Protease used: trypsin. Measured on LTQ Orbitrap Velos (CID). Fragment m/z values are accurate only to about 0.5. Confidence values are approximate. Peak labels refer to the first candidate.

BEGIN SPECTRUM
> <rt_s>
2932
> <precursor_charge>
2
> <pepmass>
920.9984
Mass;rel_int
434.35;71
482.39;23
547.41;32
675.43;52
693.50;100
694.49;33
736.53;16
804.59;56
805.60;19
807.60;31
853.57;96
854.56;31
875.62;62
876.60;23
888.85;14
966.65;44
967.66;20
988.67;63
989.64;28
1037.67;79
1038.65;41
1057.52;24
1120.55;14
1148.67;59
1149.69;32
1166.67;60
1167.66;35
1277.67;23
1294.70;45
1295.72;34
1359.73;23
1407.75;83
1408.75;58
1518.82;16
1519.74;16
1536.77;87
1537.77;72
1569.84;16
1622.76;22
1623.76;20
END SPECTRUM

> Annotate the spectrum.
482.39 -> y(4), 693.50 -> y(6), 853.57 -> y(7), 966.65 -> y(8), 1037.67 -> y(9), 1166.67 -> y(10), 1294.70 -> y(11), 1407.75 -> y(12), 434.35 -> b(1), 547.41 -> b(2), 675.43 -> b(3), 804.59 -> b(4), 875.62 -> b(5), 988.67 -> b(6), 1148.67 -> b(7), 1359.73 -> b(9), 1569.84 -> b(11), 1277.67 -> y(11)-NH3, 694.49 -> y(6) isotope, 805.60 -> b(4) isotope, 854.56 -> y(7) isotope, 876.60 -> b(5) isotope, 967.66 -> y(8) isotope, 989.64 -> b(6) isotope, 1038.65 -> y(9) isotope, 1149.69 -> b(7) isotope, 1167.66 -> y(10) isotope, 1295.72 -> y(11) isotope, 1408.75 -> y(12) isotope

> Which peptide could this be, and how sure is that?
(itraq8)-ELQEALC(cam)PNPLPR
Confidence: 99%

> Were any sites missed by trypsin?
No, none.

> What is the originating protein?
Huntingtin-associated protein 1 (Hap1, P54256, Rattus norvegicus), residues 127 to 139.

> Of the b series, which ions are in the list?
b1, b2, b3, b4, b5, b6, b7, b9 and b11.

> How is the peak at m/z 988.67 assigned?
The ion at m/z 988.67 is b(6), corresponding to the first 6 residues (ELQEAL), charge 1+.